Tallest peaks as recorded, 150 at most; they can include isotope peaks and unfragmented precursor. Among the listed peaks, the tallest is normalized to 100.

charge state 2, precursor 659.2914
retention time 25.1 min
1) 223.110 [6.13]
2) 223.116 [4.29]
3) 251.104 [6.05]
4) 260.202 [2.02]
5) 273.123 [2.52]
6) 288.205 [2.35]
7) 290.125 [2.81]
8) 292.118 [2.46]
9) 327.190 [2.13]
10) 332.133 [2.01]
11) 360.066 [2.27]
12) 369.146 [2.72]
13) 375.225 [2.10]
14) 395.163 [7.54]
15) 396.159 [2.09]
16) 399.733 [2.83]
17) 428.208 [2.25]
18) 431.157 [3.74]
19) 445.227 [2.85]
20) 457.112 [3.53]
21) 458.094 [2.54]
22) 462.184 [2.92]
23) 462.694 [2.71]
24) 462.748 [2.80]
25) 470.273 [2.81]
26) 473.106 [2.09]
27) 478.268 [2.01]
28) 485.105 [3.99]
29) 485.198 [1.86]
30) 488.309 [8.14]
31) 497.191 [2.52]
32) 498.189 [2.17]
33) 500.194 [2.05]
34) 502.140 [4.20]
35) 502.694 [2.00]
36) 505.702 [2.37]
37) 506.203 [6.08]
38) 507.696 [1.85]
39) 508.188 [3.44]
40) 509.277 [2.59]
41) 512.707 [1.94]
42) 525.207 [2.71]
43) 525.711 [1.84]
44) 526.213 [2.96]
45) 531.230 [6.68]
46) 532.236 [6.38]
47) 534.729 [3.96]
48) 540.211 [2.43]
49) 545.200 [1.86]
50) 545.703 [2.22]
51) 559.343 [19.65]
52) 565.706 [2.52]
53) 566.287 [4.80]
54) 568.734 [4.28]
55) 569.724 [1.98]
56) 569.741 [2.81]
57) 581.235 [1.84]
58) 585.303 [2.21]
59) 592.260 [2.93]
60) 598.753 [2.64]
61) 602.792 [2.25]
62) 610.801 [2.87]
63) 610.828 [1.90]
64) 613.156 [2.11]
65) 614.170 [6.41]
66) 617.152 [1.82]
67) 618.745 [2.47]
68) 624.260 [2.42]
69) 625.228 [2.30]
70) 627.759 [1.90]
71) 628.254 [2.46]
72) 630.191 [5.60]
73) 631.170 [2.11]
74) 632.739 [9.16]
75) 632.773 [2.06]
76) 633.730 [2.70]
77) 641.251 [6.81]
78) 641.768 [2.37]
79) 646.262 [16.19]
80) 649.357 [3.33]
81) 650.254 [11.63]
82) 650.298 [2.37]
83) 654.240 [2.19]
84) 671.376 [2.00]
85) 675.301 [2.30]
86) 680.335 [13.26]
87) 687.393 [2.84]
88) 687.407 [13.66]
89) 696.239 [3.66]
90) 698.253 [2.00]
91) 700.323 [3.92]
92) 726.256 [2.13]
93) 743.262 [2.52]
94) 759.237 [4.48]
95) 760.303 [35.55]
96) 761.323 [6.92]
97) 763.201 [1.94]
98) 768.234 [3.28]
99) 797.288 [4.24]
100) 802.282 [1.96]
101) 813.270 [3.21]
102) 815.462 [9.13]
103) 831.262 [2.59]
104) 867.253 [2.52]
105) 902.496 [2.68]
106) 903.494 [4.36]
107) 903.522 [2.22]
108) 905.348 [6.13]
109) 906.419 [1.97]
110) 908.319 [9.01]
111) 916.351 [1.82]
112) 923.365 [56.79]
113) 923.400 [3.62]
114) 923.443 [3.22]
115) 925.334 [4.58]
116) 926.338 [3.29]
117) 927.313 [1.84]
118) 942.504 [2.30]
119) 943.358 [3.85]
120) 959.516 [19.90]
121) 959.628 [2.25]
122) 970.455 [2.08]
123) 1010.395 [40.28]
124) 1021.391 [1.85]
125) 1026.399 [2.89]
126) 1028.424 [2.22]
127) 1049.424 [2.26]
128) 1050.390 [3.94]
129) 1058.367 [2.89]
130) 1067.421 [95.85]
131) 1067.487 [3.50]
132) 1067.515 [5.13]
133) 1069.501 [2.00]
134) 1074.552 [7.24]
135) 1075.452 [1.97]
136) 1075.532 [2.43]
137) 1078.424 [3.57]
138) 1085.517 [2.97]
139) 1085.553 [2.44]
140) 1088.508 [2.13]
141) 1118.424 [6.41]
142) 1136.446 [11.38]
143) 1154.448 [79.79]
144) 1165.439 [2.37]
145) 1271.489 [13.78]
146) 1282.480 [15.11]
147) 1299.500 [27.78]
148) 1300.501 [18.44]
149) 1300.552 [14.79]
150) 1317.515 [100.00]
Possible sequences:
  Y(+79.97)DGSQQALDLK (prob. 98%)
PTMs: phosphorylation on Y1; Mass error: +2.5 ppm; Share of listed intensity explained: 17%; From protein: Nuclear RNA export factor 1 (NXF1, Q9UBU9); Protein's organism: Homo sapiens; Residues whose order the peaks leave open: D9-K11
What each peak is:
m/z 1154.448: b10-NH3
m/z 959.516: y9
m/z 559.343: y5
m/z 687.407: y6
m/z 815.462: y7
m/z 488.309: y4
m/z 1074.552: y10
m/z 759.237: b6
m/z 485.105: b4-H2O
m/z 943.358: b8
m/z 902.496: y8
m/z 375.225: y3

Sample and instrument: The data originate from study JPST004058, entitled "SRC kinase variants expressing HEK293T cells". Sample source (organism): Homo sapiens. Sample details: strain: HEK293T; material: cell lysate; extract: TiO2 phosphopeptide enrichment. Digest: trypsin.